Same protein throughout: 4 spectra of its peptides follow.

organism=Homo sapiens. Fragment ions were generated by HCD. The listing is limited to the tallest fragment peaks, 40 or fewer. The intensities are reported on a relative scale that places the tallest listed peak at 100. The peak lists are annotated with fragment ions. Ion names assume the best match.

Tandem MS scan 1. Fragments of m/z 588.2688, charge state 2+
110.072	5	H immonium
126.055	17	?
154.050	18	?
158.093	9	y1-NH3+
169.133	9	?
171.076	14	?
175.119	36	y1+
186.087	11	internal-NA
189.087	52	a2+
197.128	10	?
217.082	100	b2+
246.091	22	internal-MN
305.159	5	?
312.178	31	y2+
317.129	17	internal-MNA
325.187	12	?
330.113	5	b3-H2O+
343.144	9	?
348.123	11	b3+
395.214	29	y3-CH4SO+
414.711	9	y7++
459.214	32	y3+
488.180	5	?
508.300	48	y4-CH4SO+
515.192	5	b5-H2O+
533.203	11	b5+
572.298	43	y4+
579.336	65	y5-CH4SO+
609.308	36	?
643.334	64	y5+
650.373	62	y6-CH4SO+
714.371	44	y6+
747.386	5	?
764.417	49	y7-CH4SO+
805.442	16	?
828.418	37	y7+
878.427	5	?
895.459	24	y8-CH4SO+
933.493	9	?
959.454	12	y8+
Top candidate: SEMNAALM(+15.99)HR, 99%

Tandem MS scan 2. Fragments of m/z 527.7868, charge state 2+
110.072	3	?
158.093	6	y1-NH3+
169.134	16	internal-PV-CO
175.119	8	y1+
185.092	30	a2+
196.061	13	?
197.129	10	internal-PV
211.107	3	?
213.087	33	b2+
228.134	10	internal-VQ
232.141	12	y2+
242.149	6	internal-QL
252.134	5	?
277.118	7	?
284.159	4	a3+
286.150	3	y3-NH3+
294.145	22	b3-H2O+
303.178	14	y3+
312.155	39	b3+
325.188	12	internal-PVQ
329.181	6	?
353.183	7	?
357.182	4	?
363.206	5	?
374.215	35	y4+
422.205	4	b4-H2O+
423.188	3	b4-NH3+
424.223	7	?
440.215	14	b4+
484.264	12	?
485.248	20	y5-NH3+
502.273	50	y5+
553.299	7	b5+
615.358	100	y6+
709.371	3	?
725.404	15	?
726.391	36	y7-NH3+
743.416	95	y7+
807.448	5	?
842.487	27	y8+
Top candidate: DPVQLQAAGR, 99%

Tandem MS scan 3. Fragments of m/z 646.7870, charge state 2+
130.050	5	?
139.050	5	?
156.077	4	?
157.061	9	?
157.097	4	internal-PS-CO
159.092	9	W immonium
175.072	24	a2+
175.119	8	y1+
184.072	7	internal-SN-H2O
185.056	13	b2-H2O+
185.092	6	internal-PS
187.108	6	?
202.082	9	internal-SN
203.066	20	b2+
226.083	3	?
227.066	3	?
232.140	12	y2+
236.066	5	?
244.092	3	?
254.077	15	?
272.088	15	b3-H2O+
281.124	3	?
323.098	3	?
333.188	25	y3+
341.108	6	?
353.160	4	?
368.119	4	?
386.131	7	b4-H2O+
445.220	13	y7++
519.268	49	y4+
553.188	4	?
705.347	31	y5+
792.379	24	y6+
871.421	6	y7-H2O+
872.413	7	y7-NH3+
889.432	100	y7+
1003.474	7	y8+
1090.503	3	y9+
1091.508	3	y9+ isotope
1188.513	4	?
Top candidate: DSSNPSWWTGR, 99%

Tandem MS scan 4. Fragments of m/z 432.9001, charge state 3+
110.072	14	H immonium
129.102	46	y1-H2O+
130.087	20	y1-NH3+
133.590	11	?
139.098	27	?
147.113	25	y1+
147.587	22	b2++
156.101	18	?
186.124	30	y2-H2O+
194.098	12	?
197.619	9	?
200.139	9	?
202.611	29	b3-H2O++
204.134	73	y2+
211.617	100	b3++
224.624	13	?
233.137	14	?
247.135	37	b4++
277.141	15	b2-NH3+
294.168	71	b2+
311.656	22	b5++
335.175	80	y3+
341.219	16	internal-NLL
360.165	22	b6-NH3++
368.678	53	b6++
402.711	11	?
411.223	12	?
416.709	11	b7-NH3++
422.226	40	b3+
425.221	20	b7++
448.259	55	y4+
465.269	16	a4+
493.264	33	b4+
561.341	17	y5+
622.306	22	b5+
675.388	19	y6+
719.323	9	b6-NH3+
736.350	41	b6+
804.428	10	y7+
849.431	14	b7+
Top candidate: RHQAENLLMGK, 99%

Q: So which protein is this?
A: GRB2-related adapter protein 2 (GRAP2, O75791).

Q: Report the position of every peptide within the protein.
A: RHQAENLLMGK (65-75), SEMNAALMHR (250-259), DPVQLQAAGR (263-272), DSSNPSWWTGR (302-312).

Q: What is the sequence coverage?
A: The protein has 330 residues and they cover 42 of them (13%).